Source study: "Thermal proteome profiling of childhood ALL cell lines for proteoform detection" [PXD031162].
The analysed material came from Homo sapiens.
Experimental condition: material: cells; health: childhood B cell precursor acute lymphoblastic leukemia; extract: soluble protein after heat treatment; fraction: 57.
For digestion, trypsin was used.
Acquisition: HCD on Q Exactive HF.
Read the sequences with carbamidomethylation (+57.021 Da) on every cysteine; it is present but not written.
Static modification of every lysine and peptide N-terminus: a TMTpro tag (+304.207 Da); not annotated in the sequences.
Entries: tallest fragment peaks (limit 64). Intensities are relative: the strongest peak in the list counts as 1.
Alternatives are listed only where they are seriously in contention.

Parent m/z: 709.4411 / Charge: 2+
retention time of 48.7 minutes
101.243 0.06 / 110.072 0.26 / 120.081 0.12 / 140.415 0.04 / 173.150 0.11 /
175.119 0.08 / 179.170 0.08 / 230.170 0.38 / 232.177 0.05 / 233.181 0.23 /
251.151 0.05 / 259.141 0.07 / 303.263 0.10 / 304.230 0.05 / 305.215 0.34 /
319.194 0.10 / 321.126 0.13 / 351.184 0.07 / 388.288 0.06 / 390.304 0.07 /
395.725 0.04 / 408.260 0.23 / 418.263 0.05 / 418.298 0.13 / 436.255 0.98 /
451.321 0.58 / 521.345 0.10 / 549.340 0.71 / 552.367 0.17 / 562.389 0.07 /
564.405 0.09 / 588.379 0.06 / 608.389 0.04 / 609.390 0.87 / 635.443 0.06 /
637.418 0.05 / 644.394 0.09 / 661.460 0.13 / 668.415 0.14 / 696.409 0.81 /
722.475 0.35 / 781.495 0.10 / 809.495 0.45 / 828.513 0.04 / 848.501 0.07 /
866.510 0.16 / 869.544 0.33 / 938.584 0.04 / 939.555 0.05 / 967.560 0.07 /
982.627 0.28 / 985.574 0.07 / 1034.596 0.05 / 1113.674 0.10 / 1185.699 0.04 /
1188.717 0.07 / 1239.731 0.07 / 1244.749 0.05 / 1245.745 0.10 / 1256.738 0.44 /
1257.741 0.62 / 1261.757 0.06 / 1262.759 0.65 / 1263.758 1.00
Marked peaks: 451.321 = y1 +K, 552.367 = y2 +T, 609.390 = y3 +G, 722.475 = y4 +L, 869.544 = y5 +F, 982.627 = y6 +L, 436.255 = b1 +M, 549.340 = b2 +L, 696.409 = b3 +F, 809.495 = b4 +L, 866.510 = b5 +G, 967.560 = b6 +T, 848.501 = b5-H2O, 408.260 = a1, 521.345 = a2, 668.415 = a3, 781.495 = a4, 120.081 = imm F, 305.215 = intact tag
First choice: MLFLGTK (confidence 99%)
Calculated monoisotopic mass: 1416.8660 Da | Intensity explained: 52% | Species: Homo sapiens | Measured neutral mass: 1416.868 Da | Peptide ends: one end was not made by the enzyme